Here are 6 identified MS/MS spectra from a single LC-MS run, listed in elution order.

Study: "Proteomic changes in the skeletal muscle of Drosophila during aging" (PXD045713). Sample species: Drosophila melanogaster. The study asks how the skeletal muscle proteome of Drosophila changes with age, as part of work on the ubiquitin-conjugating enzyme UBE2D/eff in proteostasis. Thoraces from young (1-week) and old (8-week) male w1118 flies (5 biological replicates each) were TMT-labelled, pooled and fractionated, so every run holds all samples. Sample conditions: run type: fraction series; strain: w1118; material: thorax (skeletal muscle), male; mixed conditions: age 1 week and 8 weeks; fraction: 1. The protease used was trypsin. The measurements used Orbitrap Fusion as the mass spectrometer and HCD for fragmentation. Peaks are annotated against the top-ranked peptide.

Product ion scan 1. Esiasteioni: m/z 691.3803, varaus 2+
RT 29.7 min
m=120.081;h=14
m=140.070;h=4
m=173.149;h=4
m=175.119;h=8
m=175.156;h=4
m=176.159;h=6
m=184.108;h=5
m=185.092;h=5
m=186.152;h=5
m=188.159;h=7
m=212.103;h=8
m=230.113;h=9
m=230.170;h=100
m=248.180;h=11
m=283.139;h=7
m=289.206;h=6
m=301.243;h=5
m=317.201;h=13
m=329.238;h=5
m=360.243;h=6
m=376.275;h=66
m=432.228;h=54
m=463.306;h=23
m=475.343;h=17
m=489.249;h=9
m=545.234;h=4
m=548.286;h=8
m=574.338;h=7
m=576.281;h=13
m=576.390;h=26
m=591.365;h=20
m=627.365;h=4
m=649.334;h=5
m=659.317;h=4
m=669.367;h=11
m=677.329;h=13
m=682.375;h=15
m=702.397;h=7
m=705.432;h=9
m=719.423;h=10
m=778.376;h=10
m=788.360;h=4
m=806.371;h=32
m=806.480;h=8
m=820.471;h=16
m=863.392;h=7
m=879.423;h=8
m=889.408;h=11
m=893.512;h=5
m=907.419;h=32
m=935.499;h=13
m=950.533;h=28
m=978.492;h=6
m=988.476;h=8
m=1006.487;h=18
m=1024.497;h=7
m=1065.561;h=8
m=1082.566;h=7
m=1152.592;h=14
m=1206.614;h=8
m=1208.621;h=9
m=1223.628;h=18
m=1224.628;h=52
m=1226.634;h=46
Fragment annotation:
ion	m/z
y1 +K(tmt)	376.275
y2 +V	475.343
y3 +T	576.390
y4 +E	705.432
y5 +T	806.480
y6 +S	893.512
y7 +G	950.533
y8 +D	1065.561
b1 +(tmt)-S	317.201
b2 +D	432.228
b3 +G	489.249
b4 +S	576.281
b5 +T	677.329
b6 +E	806.371
b7 +T	907.419
b8 +V	1006.487
b5-H2O	659.317
b6-H2O	788.360
b7-H2O	889.408
b8-H2O	988.476
a1	289.206
a4	548.286
a5	649.334
a6	778.376
a7	879.423
a8	978.492
precursor-H2O^2+	682.375
whole tag	230.170
Hits:
* (tmt)-SDGSTETVK(tmt)	almost certain, 99%
Molecular formula: C52[13C]8H102N12[15N]2O22
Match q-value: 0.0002
Neutral mass: 1380.746 Da

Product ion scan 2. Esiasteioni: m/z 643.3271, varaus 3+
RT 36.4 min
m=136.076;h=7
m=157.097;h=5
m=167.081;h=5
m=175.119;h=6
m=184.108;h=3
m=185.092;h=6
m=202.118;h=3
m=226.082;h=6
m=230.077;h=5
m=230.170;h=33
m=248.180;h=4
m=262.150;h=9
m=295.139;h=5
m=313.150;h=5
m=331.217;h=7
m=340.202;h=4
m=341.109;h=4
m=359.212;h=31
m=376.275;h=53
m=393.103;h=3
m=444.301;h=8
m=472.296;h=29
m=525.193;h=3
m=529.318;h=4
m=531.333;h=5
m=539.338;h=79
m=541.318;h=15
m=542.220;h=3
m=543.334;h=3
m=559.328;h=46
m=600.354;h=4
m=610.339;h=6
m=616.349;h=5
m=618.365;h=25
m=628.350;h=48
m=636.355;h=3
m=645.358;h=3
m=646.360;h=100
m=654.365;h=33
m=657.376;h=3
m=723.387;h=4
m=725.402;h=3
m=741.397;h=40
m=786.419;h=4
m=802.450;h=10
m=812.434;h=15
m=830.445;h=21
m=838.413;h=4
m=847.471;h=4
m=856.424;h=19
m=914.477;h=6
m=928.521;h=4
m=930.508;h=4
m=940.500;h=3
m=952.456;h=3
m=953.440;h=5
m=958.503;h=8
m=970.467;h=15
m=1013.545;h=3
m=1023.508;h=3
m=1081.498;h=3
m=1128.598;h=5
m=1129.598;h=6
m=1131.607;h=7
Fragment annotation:
ion	m/z
y1 +K(tmt)	376.275
y2 +Y	539.338
y3 +D	654.365
y4 +S	741.397
y5 +D	856.424
y6 +N	970.467
b1 +(tmt)-E	359.212
b2 +I	472.296
b3 +S	559.328
b4 +S	646.360
b6 +PS	830.445
b7 +Q	958.503
y3-H2O	636.355
y4-H2O	723.387
y5-H2O	838.413
y6-H2O	952.456
y6-NH3	953.440
y7-NH3	1081.498
b3-H2O	541.318
b4-H2O	628.350
b5-H2O	725.402
b6-H2O	812.434
b7-H2O	940.500
a1	331.217
a2	444.301
a3	531.333
a4	618.365
a6	802.450
a7	930.508
SP-CO internal	157.097
SP-H2O internal	167.081
SP internal	185.092
ND internal	230.077
PSQ-H2O internal	295.139
PSQ internal	313.150
PSQND internal	542.220
Y immonium	136.076
whole tag	230.170
Hits:
* (tmt)-EISSPSQNDSDYK(tmt)	almost certain, 99%
Molecular formula: C76[13C]8H132N18[15N]2O31
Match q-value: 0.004
Neutral mass: 1926.959 Da

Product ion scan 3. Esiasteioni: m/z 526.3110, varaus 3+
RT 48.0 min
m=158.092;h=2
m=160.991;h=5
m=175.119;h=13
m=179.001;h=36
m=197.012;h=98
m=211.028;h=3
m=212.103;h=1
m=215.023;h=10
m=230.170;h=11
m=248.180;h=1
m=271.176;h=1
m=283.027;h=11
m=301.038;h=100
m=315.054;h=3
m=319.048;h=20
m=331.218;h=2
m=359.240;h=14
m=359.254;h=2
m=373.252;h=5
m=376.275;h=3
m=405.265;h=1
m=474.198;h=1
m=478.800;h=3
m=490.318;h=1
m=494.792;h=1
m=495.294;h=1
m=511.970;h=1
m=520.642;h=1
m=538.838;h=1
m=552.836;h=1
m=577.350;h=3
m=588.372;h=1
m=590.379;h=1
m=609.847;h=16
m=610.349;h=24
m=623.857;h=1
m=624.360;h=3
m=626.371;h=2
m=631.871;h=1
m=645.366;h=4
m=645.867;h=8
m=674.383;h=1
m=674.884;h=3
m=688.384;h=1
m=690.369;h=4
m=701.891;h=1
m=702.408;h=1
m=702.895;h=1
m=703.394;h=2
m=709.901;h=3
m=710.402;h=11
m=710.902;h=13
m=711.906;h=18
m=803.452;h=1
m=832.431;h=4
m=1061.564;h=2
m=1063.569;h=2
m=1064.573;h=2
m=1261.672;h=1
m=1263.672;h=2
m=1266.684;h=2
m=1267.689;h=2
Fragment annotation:
ion	m/z
y1 +R	175.119
y3 +AL	359.240
y7	832.431
y9^2+ +GK(tmt)	623.857
b1 +(tmt)-T	331.218
b3^2+ +GK(tmt)	373.252
b5^2+ +PN	478.800
b7^2+ +FD	609.847
b8^2+ +A	645.366
y1-NH3	158.092
y2-NH3	271.176
whole tag	230.170
Hits:
* (tmt)-TGK(tmt)PNFDALR	highly likely, 90%
Molecular formula: C65[13C]8H119N17[15N]2O19
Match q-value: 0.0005
Neutral mass: 1575.911 Da

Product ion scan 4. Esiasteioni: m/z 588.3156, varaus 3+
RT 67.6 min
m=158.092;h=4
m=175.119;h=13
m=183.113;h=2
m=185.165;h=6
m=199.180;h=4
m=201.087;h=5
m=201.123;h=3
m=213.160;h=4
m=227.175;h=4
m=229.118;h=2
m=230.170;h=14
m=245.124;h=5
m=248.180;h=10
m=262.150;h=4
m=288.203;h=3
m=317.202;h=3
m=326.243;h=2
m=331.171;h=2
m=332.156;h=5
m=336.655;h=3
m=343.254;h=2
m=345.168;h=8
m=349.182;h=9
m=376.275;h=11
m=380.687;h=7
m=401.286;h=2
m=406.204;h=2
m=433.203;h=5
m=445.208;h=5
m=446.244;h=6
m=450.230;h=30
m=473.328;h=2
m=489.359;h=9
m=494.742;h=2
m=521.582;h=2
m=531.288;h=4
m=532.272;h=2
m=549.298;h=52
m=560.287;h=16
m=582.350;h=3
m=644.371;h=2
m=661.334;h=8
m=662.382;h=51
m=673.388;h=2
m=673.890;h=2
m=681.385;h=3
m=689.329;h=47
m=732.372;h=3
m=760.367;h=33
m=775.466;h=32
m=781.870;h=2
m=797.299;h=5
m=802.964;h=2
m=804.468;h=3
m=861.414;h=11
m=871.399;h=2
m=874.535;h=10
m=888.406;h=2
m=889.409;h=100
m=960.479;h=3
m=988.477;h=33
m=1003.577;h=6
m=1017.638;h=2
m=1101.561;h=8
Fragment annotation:
ion	m/z
y1 +R	175.119
y2 +S	262.150
y3 +S	349.182
y4 +T	450.230
y5 +V	549.298
y6 +L	662.382
y7 +L	775.466
y8 +V	874.535
y9 +E	1003.577
b1 +(tmt)-S	317.202
b2 +E	446.244
b3 +N	560.287
b4 +E	689.329
b5 +A	760.367
b6 +E	889.409
b7 +V	988.477
b8 +L	1101.561
y1-NH3	158.092
y2-NH3	245.124
y3-H2O	331.171
y3-NH3	332.156
y4-NH3	433.203
y5-H2O	531.288
y5-NH3	532.272
y6-H2O	644.371
b6-H2O	871.399
a4	661.334
a5	732.372
a6	861.414
a7	960.479
VT-H2O internal	183.113
VL-CO internal	185.165
LL-CO internal	199.180
EA internal	201.087
VT internal	201.123
VL internal	213.160
LL internal	227.175
EV internal	229.118
VLL internal	326.243
whole tag	230.170
Hits:
* (tmt)-SENEAEVLLVTSSR	almost certain, 99%
Molecular formula: C71[13C]4H128N19[15N]O28
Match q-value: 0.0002
Neutral mass: 1761.925 Da

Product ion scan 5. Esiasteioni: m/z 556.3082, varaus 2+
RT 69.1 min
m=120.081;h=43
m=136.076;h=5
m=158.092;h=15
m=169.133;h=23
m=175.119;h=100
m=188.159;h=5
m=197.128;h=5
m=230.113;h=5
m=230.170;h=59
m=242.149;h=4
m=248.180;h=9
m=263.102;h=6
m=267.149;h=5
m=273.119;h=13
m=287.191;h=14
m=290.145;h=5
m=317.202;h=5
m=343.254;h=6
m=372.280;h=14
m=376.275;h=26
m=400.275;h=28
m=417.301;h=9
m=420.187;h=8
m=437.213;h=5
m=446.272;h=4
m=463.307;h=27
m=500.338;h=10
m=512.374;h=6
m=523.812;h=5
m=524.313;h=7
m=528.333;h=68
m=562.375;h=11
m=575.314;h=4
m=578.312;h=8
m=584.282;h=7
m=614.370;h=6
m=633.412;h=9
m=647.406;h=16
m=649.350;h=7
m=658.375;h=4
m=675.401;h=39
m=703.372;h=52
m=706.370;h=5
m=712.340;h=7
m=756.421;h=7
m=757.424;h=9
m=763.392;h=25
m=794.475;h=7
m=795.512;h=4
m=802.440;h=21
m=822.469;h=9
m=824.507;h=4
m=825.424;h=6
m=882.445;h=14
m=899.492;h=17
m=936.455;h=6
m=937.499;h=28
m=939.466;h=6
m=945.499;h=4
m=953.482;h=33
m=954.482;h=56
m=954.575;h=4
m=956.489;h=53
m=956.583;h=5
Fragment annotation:
ion	m/z
y1 +R	175.119
y2 +D	290.145
y3 +F	437.213
y4 +F	584.282
y5 +Q	712.340
y6 +L	825.424
b1 +(tmt)-G	287.191
b2 +L	400.275
b3 +Q	528.333
b4 +F	675.401
b5 +F	822.469
b6 +D	937.499
y1-NH3	158.092
y2-NH3	273.119
y3-NH3	420.187
b4-NH3	658.375
a2	372.280
a3	500.338
a4	647.406
a5	794.475
LQ internal	242.149
FD internal	263.102
F immonium	120.081
whole tag	230.170
Hits:
* (tmt)-GLQFFDR	almost certain, 99%
Molecular formula: C49[13C]4H79N12[15N]O13
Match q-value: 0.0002
Neutral mass: 1110.602 Da

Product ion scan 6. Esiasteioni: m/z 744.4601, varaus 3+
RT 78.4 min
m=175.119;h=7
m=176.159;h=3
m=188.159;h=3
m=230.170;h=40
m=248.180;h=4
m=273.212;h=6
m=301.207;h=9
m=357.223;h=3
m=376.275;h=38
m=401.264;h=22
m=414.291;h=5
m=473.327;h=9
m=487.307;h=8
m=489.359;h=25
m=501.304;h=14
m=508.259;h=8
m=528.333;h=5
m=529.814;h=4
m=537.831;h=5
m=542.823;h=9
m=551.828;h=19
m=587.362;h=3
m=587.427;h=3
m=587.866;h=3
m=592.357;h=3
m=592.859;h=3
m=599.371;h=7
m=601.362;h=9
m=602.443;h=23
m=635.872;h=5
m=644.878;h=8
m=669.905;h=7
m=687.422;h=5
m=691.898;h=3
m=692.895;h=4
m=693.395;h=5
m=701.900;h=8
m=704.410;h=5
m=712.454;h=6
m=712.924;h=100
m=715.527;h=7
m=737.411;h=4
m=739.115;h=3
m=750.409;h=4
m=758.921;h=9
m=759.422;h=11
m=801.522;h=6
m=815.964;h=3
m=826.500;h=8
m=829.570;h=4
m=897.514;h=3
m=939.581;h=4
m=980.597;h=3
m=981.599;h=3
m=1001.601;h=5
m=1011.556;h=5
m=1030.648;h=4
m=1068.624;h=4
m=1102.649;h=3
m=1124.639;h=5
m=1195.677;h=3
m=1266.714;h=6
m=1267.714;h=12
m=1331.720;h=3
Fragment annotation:
ion	m/z
y1 +K(tmt)	376.275
y2 +I	489.359
y3 +L	602.443
y4 +L	715.527
y5 +N	829.570
y7 +SN	1030.648
b1 +(tmt)-K(tmt)	587.427
b3 +VD	801.522
b3^2+	401.264
b5 +AE	1001.601
b5^2+	501.304
b6 +T	1102.649
b6^2+	551.828
b7^2+ +V	601.362
b8^2+ +S	644.878
b9^2+ +N	701.900
b10^2+ +N	758.921
b6-H2O^2+	542.823
b7-H2O^2+	592.357
b8-H2O^2+	635.872
b9-H2O^2+	692.895
b10-NH3^2+	750.409
whole tag	230.170
b7-H2O^2+ isotope	592.859
b9-H2O^2+ isotope	693.395
b10^2+ isotope	759.422
Hits:
* (tmt)-K(tmt)VDAETVSNNLLIK(tmt)	almost certain, 99%
Molecular formula: C91[13C]12H178N21[15N]3O29
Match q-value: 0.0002
Neutral mass: 2230.358 Da